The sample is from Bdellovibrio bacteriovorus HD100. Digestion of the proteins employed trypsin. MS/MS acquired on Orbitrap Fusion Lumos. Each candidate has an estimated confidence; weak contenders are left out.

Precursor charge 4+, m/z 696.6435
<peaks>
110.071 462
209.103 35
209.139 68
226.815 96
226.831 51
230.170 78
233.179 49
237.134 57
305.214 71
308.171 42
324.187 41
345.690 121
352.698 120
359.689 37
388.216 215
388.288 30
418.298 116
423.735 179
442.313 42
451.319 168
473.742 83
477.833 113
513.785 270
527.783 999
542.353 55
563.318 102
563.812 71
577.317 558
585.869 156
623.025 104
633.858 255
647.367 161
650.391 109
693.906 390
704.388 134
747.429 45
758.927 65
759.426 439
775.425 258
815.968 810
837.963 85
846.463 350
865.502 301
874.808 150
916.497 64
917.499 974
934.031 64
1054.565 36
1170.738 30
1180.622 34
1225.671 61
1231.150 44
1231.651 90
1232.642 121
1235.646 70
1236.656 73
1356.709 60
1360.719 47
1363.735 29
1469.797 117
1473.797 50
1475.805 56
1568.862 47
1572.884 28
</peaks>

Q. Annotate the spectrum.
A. 451.319: y1 | 442.313: y2^2 | 477.833: y3^2 | 542.353: y4^2 | 1170.738: y5 | 585.869: y5^2 | 650.391: y6^2 | 693.906: y7^2 | 759.426: y8^2 | 815.968: y9^2 | 865.502: y10^2 | 934.031: y11^2 | 623.025: y11^3 | 563.812: y16^4 | 418.298: b1 | 647.367: b3 | 704.388: b4 | 775.425: b5 | 846.463: b6 | 917.499: b7 | 1054.565: b8 | 527.783: b8^2 | 577.317: b9^2 | 633.858: b10^2 | 747.429: a5 | 209.103: int AH | 209.139: int HV-CO | 237.134: int HV | 308.171: int AHV | 110.071: imm. H | 305.214: tag ion

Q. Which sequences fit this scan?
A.
1. [TMTpro]-INDGAAAHVLMSESEAK[TMTpro]K[TMTpro] (prob. 99%)